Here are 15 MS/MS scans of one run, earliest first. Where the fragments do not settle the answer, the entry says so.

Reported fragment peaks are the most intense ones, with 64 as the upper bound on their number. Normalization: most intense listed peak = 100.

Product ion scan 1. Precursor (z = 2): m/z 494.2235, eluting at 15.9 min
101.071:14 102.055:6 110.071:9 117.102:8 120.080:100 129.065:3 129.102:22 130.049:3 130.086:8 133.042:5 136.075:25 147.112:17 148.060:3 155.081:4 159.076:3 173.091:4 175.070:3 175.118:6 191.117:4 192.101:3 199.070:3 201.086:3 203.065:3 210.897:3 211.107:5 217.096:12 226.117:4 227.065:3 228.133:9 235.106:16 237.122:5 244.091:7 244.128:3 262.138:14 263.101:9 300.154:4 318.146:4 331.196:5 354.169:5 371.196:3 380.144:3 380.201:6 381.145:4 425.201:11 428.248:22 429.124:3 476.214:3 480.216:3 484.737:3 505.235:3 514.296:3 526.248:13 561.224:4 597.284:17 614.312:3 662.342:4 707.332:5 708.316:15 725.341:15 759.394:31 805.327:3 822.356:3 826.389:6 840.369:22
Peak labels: no assignments
Peptide call: no reliable match
Observed mass: 986.432 Da

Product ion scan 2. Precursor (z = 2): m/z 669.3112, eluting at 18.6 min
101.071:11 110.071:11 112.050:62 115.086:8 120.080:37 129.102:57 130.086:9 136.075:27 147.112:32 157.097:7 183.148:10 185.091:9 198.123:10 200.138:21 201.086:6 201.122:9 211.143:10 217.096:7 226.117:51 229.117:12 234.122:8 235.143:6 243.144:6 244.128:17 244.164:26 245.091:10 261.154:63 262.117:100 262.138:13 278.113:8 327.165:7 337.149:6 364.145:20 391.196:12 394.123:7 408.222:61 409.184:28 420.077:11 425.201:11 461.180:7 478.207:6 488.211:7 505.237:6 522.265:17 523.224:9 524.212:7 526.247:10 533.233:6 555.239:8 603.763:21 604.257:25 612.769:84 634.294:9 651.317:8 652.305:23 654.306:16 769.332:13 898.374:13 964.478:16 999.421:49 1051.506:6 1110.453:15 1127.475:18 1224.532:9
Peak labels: y_1 +K (147.11); y_2 +D (262.14); y_3 +Y (425.20); y_4 +T (526.25); y_6 +GA (654.31); y_7 +D (769.33); y_8 +E (898.37); y_9 +T (999.42); y_10 +Q (1127.48); y_11 +P (1224.53); y_11(2+) (612.77); b_2 +IP (211.14); y_1-H2O (129.10); y_1-NH3 (130.09); y_2-H2O (244.13); y_10-NH3 (1110.45); y_10-H2O(2+) (555.24); y_11-H2O(2+) (603.76); y_11-NH3(2+) (604.26); a_2 (183.15); internal PQT (327.17); imm(Q) (101.07); imm(Y) (136.08)
Peptide call: IPQTEDGATYDK - 99%
Modified residues: none | Intensity explained: 39% | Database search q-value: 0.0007 | Source protein: 10-formyltetrahydrofolate dehydrogenase (LOC116305890, A0A6P8IXC6) | Observed mass: 1336.608 Da | Residues whose order the peaks leave open: G7-A8

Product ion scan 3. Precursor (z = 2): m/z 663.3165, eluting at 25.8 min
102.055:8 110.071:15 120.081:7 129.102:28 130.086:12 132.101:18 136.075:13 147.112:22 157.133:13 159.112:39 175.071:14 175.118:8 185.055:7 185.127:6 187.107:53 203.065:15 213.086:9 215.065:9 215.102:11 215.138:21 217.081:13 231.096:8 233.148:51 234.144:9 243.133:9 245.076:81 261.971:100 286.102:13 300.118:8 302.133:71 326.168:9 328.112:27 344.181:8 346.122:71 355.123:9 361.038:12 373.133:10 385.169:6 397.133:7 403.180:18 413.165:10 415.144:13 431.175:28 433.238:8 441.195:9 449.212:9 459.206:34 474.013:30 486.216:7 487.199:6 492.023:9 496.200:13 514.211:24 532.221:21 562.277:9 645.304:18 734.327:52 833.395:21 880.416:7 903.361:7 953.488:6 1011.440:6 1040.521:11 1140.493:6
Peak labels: y_1 +K (147.11); y_8 (953.49); y_9 +S (1040.52); b_2 +[+42.0106]-GD (215.07); b_3 +A (286.10); b_4 +S (373.13); b_9 (903.36); y_1-H2O (129.10); y_1-NH3 (130.09); b_4-H2O (355.12); imm(Y) (136.08)
Peptide call: [+42.0106]-GDASATKDDYLK - 45%
Observed mass: 1324.618 Da

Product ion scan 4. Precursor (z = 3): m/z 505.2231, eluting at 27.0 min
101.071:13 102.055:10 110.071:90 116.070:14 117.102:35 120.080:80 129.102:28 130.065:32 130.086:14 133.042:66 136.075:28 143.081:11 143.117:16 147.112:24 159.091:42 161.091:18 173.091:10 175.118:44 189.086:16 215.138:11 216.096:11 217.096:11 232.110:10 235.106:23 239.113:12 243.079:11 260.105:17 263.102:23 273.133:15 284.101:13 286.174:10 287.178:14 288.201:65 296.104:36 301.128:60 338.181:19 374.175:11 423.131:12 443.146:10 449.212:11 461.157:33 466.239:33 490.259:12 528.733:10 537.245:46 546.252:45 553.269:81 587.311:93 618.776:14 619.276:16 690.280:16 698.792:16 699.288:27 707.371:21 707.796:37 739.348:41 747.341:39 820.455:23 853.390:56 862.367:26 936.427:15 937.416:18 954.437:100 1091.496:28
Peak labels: y_1 +R (175.12); y_2 +Y (338.18); y_3 +Q (466.24); y_4 +S (553.27); y_5 +W (739.35); y_6 +N (853.39); y_7 +T (954.44); y_8 +H (1091.50); y_8(2+) (546.25); y_10(2+) +C[+57.0215]Y (707.80); b_2 +VC[+57.0215] (260.11); y_3-NH3 (449.21); y_7-H2O (936.43); y_7-NH3 (937.42); y_8-H2O(2+) (537.25); y_9-H2O(2+) (618.78); y_9-NH3(2+) (619.28); y_10-H2O(2+) (698.79); y_10-NH3(2+) (699.29); a_2 (232.11); internal TN (216.10); internal HT (239.11); internal YH-CO (273.13); internal YH (301.13); internal C[+57.0215]YH (461.16); imm(Q) (101.07); imm(H) (110.07); imm(C(cam)) (133.04); imm(Y) (136.08); imm(W) (159.09)
Peptide call: VC[+57.0215]YHTNWSQYR - 99%
Modified residues: carbamidomethylation on C2 | Intensity explained: 57% | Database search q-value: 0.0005 | Observed mass: 1512.647 Da | Residues whose order the peaks leave open: none

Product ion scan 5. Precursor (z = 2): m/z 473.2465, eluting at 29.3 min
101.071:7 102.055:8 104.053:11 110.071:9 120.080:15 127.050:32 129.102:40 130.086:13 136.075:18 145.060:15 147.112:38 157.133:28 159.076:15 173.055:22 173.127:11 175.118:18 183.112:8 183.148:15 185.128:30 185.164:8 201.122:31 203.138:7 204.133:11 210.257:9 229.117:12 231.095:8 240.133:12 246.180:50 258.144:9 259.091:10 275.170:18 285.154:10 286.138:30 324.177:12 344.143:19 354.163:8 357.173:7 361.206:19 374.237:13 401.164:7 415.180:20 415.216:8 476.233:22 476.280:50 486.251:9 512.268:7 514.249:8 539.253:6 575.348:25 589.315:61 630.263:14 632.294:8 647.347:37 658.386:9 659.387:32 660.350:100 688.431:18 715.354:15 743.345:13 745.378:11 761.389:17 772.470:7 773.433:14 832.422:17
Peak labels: y_1 +K (147.11); y_2 +V (246.18); y_3 +D (361.21); y_4 +D (476.23); y_5 +I (589.32); y_6 +A (660.35); y_7 +I (773.43); b_2 +GD (173.06); b_3 +I (286.14); b_4 +A (357.17); y_1-H2O (129.10); y_1-NH3 (130.09); a_2 (145.06); a_3 (258.14); internal IDD (344.14); internal AIDD (415.18)
Peptide call: GDIAIDDVK - 95%
Modified residues: none | Intensity explained: 40% | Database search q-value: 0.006 | Observed mass: 944.478 Da | Residues whose order the peaks leave open: G1-D2

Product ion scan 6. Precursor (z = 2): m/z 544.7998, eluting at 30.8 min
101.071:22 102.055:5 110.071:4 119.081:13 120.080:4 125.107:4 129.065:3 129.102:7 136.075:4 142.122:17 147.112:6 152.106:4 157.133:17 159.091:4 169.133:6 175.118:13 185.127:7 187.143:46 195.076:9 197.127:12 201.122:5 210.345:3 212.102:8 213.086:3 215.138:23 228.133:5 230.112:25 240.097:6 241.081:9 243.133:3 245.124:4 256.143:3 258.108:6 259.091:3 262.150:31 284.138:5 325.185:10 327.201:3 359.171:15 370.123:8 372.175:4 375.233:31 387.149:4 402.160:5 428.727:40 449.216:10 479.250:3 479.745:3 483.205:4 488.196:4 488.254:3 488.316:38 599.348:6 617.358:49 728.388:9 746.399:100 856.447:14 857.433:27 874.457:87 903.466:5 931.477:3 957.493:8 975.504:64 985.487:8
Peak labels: y_1 +R (175.12); y_2 +S (262.15); y_3 +L (375.23); y_4 +L (488.32); y_5 +E (617.36); y_6 +E (746.40); y_7 +Q (874.46); y_8 +T (975.50); y_8(2+) (488.25); b_2 +IT (215.14); y_2-NH3 (245.12); y_5-H2O (599.35); y_6-H2O (728.39); y_7-H2O (856.45); y_7-NH3 (857.43); y_7-H2O(2+) (428.73); y_8-H2O (957.49); y_8-H2O(2+) (479.25); y_8-NH3(2+) (479.75); b_2-H2O (197.13); b_3-H2O (325.19); a_2 (187.14); internal LS (201.12); internal TQ-H2O (212.10); internal TQ (230.11); internal QE-H2O (240.10); internal EE-H2O (241.08); internal EL (243.13); internal QE (258.11); internal EE (259.09); internal EEL (372.18); internal QEE (387.15); internal TQEE (488.20); imm(Q) (101.07); imm(E) (102.06)
Peptide call: ITQEELLSR - 99%
Modified residues: none | Intensity explained: 79% | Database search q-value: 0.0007 | Source protein: Sodium/potassium-transporting ATPase subunit alpha (LOC116297980, A0A6P8IAD9) | Observed mass: 1087.585 Da | Residues whose order the peaks leave open: none

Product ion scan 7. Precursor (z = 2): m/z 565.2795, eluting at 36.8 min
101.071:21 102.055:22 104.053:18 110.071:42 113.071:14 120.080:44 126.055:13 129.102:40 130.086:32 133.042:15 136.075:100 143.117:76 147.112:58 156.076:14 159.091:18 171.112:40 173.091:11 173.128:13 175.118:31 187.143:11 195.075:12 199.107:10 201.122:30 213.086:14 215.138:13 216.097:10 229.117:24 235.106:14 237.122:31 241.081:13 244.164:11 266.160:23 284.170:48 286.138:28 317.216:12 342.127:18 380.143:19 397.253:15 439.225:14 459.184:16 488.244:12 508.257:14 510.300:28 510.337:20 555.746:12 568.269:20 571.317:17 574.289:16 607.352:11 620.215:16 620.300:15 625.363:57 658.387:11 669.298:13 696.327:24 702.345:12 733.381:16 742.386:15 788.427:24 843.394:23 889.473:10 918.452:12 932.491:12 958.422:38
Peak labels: y_1 +K (147.11); y_2 +H (284.17); y_3 +I (397.25); y_4 +L (510.34); y_5 +D (625.36); y_6 +Y (788.43); y_7 +T (889.47); b_2 +[-17.0265]-QE (241.08); b_3 +T (342.13); b_5 +YD (620.22); y_1-H2O (129.10); y_1-NH3 (130.09); y_2-H2O (266.16); y_5-H2O (607.35); a_2 (213.09); internal TYD (380.14); imm(Q) (101.07); imm(E) (102.06); imm(H) (110.07); imm(Y) (136.08)
Peptide call: [-17.0265]-QETYDLIHK - 99%
Modified residues: cyclisation to pyroglutamate on the N-terminus | Intensity explained: 41% | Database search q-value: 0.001 | Source protein: Uncharacterized protein LOC116302668 (LOC116302668, A0A6P8IM20) | Observed mass: 1128.544 Da | Residues whose order the peaks leave open: Q1-E2

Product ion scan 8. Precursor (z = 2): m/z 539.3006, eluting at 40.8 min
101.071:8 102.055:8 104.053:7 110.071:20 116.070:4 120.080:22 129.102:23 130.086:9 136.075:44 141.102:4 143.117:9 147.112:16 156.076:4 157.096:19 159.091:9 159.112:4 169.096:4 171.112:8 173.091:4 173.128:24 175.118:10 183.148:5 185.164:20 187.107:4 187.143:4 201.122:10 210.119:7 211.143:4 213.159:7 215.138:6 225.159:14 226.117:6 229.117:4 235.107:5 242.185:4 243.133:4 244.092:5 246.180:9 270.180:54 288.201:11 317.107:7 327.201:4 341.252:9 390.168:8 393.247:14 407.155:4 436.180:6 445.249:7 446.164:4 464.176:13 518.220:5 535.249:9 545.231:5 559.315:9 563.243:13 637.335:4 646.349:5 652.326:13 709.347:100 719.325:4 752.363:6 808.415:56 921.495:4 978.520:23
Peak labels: y_1 +K (147.11); y_2 +V (246.18); y_3 +F (393.25); y_6 +GSD (652.33); y_7 +G (709.35); y_8 +V (808.42); y_9 +L (921.50); y_10 +G (978.52); b_2 +VG (157.10); b_3 +L (270.18); y_1-NH3 (130.09); a_2 (129.10); a_3 (242.19); internal GL-CO (143.12); internal GL (171.11); internal LV-CO (185.16); internal LV (213.16); internal GGSD (317.11); internal GLVG (327.20); internal GSDF (407.16); imm(F) (120.08)
Peptide call: VGLVGGSDFVK - 99%
Modified residues: none | Intensity explained: 55% | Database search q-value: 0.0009 | Source protein: Phosphomannomutase (LOC116291174, A0A6P8HNG2) | Observed mass: 1076.587 Da | Residues whose order the peaks leave open: G6-D8

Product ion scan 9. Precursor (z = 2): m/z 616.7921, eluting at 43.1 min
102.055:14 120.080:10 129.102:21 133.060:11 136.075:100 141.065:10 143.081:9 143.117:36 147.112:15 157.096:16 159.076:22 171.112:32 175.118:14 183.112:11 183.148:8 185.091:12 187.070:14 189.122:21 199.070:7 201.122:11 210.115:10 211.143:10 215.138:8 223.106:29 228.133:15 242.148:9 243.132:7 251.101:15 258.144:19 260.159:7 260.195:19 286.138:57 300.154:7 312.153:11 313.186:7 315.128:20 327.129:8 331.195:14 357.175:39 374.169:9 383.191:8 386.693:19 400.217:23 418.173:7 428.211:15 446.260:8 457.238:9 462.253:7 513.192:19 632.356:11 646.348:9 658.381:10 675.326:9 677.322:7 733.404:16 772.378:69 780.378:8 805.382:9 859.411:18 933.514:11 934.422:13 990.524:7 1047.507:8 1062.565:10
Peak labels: y_1 +K (147.11); y_2 +L (260.20); y_4 +AD (446.26); y_6 +ND (675.33); y_7 +P (772.38); y_7(2+) (386.69); y_8 +S (859.41); b_3 +[-17.0265]-QVY (374.17); y_1-H2O (129.10); a_2 (183.11); internal PND (327.13); internal PNDAD (513.19); imm(Y) (136.08)
Peptide call: [-17.0265]-QVYSPNDADLK - 99%
Modified residues: cyclisation to pyroglutamate on the N-terminus | Intensity explained: 31% | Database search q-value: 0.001 | Source protein: 50 kDa hatching enzyme-like (LOC116289245, A0A6P8H6G9) | Observed mass: 1231.570 Da | Residues whose order the peaks leave open: Q1-Y3, N6-D7, A8-D9
Probably co-isolated: AVESLTGIDISK (2+), giving b_2 (171.11); b_3 (300.15); y_4 (462.25); y_6 (632.36); y_7 (733.40); y_9 (933.51); y_10 (1062.57)

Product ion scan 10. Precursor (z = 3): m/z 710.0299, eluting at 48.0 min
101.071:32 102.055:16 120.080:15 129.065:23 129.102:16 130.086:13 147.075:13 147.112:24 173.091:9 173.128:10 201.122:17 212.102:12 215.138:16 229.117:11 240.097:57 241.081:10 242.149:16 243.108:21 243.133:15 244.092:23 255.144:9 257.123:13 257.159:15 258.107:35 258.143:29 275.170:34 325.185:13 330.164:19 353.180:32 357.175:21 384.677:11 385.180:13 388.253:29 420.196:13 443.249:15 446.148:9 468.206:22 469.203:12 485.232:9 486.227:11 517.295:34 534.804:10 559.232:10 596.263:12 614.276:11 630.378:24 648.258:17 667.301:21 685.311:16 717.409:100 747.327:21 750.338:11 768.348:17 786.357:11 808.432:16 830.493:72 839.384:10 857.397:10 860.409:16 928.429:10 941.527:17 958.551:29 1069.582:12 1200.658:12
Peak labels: y_1 +K (147.11); y_2 +Q (275.17); y_3 +I (388.25); y_4 +E (517.30); y_5 +L (630.38); y_6 +S (717.41); y_7 +L (830.49); y_8 +Q (958.55); y_10 +NQ (1200.66); b_2 +EQ (258.11); b_5 +LDQ (614.28); b_6 +A (685.31); b_7 +T (786.36); b_8 +A (857.40); b_9 +A (928.43); y_1-H2O (129.10); y_1-NH3 (130.09); y_2-H2O (257.16); y_2-NH3 (258.14); y_8-NH3 (941.53); y_9-NH3 (1069.58); y_9-H2O(2+) (534.80); b_2-H2O (240.10); b_2-NH3 (241.08); b_3-H2O (353.18); b_4-H2O (468.21); b_5-H2O (596.26); b_6-H2O (667.30); b_7-H2O (768.35); b_8-H2O (839.38); a_1 (102.06); internal AT (173.09); internal LS-CO (173.13); internal LS (201.12); internal LE-CO (215.14); internal LD (229.12); internal QL (242.15); internal NQ (243.11); internal LE (243.13); internal DQ (244.09); internal QQ (257.12); internal SLE (330.16); internal QLD (357.18); internal AANQ (385.18); internal LSLE (443.25); internal QLDQ (485.23); imm(Q) (101.07)
Peptide call: EQLDQATAANQQLSLEIQK - 99%
Modified residues: none | Intensity explained: 82% | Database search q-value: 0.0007 | Source protein: Rootletin-like isoform X1 (LOC116290534, A0A6P8HCS5) | Observed mass: 2127.068 Da | Residues whose order the peaks leave open: E1-Q2, L3-Q5, N10-Q11

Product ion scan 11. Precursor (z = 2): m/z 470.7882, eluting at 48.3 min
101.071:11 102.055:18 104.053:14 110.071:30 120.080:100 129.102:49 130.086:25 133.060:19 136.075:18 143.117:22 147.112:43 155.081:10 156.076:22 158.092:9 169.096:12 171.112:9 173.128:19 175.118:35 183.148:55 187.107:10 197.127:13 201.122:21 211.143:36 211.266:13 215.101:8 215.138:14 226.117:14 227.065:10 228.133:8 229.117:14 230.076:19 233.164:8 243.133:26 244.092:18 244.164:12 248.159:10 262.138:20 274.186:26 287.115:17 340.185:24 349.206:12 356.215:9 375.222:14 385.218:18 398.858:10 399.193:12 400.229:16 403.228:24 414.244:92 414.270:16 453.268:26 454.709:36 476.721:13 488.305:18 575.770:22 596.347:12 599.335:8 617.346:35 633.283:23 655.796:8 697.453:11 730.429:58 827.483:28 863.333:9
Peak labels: y_1 +K (147.11); y_4 +VEL (488.31); y_6 +EI (730.43); y_7 +P (827.48); y_7(2+) (414.24); b_2 +LP (211.14); b_3 +E (340.19); b_4 +I (453.27); y_1-H2O (129.10); y_1-NH3 (130.09); a_2 (183.15); imm(E) (102.06)
Peptide call: LPEIVELK - 65%
Observed mass: 939.562 Da

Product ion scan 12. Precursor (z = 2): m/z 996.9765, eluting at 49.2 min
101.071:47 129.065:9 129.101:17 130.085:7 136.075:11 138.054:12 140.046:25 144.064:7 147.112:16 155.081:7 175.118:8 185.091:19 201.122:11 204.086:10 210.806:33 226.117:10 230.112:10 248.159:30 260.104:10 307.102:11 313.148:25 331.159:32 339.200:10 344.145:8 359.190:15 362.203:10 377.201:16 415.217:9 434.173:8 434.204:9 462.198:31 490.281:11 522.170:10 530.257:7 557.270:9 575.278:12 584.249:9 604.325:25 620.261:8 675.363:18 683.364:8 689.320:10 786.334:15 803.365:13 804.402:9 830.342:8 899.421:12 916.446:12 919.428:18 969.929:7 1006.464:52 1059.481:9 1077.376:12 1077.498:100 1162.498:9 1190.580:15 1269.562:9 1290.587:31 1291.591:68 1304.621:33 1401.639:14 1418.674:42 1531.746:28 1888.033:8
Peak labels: y_1 +K (147.11); y_2 +T (248.16); y_3 +E (377.20); y_4 +L (490.28); y_5 +N (604.33); y_6 +A (675.36); y_7 +E (804.40); y_8 +D (919.43); y_9 +S (1006.46); y_10 +A (1077.50); y_11 +I (1190.58); y_12 +N (1304.62); y_13 +N (1418.67); y_14 +L (1531.75); b_3 +TTQ (331.16); b_4 +M (462.20); b_5 +L (575.28); b_6 +N (689.32); b_7 +N (803.37); b_8 +I (916.45); y_1-H2O (129.10); y_1-NH3 (130.09); y_3-H2O (359.19); y_10-H2O (1059.48); y_13-NH3 (1401.64); b_2-H2O (185.09); b_3-H2O (313.15); b_5-H2O (557.27); b_7-NH3 (786.33); b_8-NH3 (899.42); a_4 (434.20); internal TQ (230.11); internal QM (260.10); imm(Q) (101.07)
Peptide call: TTQMLNNIASDEANLETK - 99%
Modified residues: none | Intensity explained: 65% | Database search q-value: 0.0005 | Source protein: Clusterin-associated protein 1 homolog (LOC116308883, A0A6P8J581) | Observed mass: 1991.938 Da | Residues whose order the peaks leave open: T1-Q3

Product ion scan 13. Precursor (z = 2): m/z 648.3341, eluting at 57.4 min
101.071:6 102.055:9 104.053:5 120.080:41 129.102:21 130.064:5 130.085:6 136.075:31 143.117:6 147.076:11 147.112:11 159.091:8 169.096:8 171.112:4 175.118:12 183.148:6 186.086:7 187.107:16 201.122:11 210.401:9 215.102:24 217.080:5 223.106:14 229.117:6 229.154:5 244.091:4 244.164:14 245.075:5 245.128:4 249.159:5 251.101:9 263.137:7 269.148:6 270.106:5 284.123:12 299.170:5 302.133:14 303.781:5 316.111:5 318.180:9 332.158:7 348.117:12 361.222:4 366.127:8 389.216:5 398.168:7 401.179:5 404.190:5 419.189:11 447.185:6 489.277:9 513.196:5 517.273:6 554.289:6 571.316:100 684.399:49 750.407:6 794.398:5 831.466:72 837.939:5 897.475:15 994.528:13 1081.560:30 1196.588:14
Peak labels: y_1 +R (175.12); y_5 (571.32); y_6 +L (684.40); y_7 +F (831.47); y_8 +Y (994.53); y_9 +S (1081.56); y_10 +D (1196.59); b_2 +VD (215.10); b_3 +S (302.13); y_5-NH3 (554.29); b_3-H2O (284.12); b_4-H2O (447.19); a_2 (187.11); internal LG-CO (143.12); internal LG (171.11); internal SY-CO (223.11); internal SY (251.10); internal DSY-H2O (348.12); internal DSY (366.13); internal SYF (398.17); internal DSYF (513.20); imm(E) (102.06); imm(F) (120.08); imm(Y) (136.08)
Peptide call: VDSYFLPLGER - 99%
Modified residues: none | Intensity explained: 64% | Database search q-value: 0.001 | Source protein: 3-hydroxyisobutyryl-CoA hydrolase, mitochondrial (LOC116292511, A0A6P8HL99) | Observed mass: 1294.654 Da | Residues whose order the peaks leave open: P7-E10

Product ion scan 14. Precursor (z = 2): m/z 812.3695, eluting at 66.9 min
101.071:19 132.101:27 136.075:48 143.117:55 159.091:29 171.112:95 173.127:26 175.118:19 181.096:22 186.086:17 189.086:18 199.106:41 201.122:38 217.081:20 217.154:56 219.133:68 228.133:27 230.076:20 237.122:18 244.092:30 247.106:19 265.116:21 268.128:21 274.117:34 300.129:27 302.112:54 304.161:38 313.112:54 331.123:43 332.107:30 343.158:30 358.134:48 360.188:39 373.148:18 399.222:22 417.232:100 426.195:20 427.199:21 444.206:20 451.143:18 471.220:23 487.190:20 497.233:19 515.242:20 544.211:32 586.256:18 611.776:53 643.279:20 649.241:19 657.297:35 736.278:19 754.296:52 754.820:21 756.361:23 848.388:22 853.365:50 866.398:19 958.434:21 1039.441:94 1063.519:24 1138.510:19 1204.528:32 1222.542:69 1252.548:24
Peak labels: no assignments
Peptide call: no confident match
Observed mass: 1622.724 Da

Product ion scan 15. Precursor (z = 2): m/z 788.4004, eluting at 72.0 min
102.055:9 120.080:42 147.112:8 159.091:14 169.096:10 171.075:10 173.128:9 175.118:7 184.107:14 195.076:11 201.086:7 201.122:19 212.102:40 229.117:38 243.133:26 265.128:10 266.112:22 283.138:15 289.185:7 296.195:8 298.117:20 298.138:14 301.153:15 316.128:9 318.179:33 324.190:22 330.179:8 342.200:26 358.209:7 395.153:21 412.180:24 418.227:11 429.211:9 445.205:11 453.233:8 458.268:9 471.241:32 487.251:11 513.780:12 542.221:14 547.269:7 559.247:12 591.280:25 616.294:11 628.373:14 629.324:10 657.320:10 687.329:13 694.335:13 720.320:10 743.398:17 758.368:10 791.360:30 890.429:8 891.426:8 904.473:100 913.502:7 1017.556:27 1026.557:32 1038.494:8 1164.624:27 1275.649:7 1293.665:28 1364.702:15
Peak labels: y_1 +K (147.11); y_3 +AA (289.19); y_4 +E (418.23); y_5 +E (547.27); y_6 +F (694.34); y_8 +PL (904.47); y_9 +L (1017.56); y_10 +F (1164.62); y_11 +E (1293.67); y_12 +A (1364.70); b_2 +NP (212.10); b_3 +A (283.14); b_4 +E (412.18); b_5 +F (559.25); y_2-NH3 (201.12); y_11-H2O (1275.65); b_2-NH3 (195.08); b_3-H2O (265.13); b_3-NH3 (266.11); b_4-NH3 (395.15); b_5-NH3 (542.22); a_2 (184.11); internal PA (169.10); internal AE (201.09); internal PAE (298.14); internal FLP (358.21); internal PAEF (445.21); internal EFLP (487.25); internal PLFEE (616.29); internal PLFEEA (687.33); imm(E) (102.06); imm(F) (120.08)
Peptide call: NPAEFLPLFEEAAK - 99%
Modified residues: none | Intensity explained: 54% | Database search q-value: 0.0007 | Source protein: DNA replication licensing factor MCM5 (LOC116287577, A0A6P8H3U6) | Observed mass: 1574.786 Da | Residues whose order the peaks leave open: N1-P2, P7-L8

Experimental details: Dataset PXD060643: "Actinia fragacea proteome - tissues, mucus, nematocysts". Sample source (organism): Actinia fragacea. Recorded for this sample: extract: SDT buffer protein extract, trypsin digest. Peptides were produced with trypsin as the protease. Data were collected with HCD fragmentation on Q Exactive HF.